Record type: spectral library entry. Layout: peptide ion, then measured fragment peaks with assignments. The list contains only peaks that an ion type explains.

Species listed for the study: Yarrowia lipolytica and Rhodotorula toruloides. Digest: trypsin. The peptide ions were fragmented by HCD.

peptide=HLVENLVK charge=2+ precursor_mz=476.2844
110.070;100.0 (imm(H))
129.101;35.1 (y1-H2O)
130.085;25.0 (y1-NH3)
147.112;70.6 (y1)
223.154;50.2 (a2)
246.180;32.7 (y2)
251.149;67.4 (b2)
593.303;52.3 (b5)
602.348;19.7 (y5)
678.395;16.7 (a6)
701.420;98.7 (y6)
706.389;77.9 (b6)
805.450;23.5 (b7)
814.503;63.8 (y7)
Reliability: secure, 99%